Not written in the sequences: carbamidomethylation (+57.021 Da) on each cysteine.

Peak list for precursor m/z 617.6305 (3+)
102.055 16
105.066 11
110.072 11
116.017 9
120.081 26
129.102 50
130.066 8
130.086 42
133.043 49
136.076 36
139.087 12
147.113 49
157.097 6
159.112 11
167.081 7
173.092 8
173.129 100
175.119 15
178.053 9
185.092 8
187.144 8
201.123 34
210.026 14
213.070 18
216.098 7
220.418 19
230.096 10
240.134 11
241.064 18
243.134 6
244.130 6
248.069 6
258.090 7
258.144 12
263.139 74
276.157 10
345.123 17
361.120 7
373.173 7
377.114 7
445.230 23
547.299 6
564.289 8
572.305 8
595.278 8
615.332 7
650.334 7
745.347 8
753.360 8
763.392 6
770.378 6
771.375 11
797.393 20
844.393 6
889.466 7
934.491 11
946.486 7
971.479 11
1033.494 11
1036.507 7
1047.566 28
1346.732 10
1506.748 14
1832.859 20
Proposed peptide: CPSCEAVLYRPELEK (high)
Calculated mass: 1849.8703 Da; Precursor mass error: -0.3 ppm; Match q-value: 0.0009; Measured neutral mass: 1849.870 Da
Labelled peaks:
102.055 16 Imm-E
105.066 11 ?
110.072 11 ?
116.017 9 ?
120.081 26 ?
129.102 50 y1-H2O
130.066 8 y2-NH3²⁺
130.086 42 y1-NH3
133.043 49 a1
136.076 36 Imm-Y
139.087 12 ?
147.113 49 y1
157.097 6 ?
159.112 11 ?
167.081 7 ?
173.092 8 ?
173.129 100 ?
175.119 15 ?
178.053 9 ?
185.092 8 ?
187.144 8 ?
201.123 34 ?
210.026 14 ?
213.070 18 ?
216.098 7 ?
220.418 19 ?
230.096 10 a2
240.134 11 ?
241.064 18 ?
243.134 6 ?
244.130 6 ?
248.069 6 ?
258.090 7 b2
258.144 12 y2-H2O
263.139 74 ?
276.157 10 y2
345.123 17 b3
361.120 7 ?
373.173 7 ?
377.114 7 internal SCE
445.230 23 ?
547.299 6 ?
564.289 8 y14³⁺
572.305 8 ?
595.278 8 ?
615.332 7 y5
650.334 7 ?
745.347 8 ?
753.360 8 ?
763.392 6 ?
770.378 6 ?
771.375 11 ?
797.393 20 y13²⁺
844.393 6 b14-NH3²⁺
889.466 7 ?
934.491 11 y7
946.486 7 ?
971.479 11 ?
1033.494 11 ?
1036.507 7 ?
1047.566 28 y8
1346.732 10 y11
1506.748 14 y12
1832.859 20 ?

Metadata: Proteolytic enzyme: trypsin. Acquired on Orbitrap Fusion. These are deconvoluted peaks, so an ion of higher charge, the precursor included, can appear at its 1+ m/z.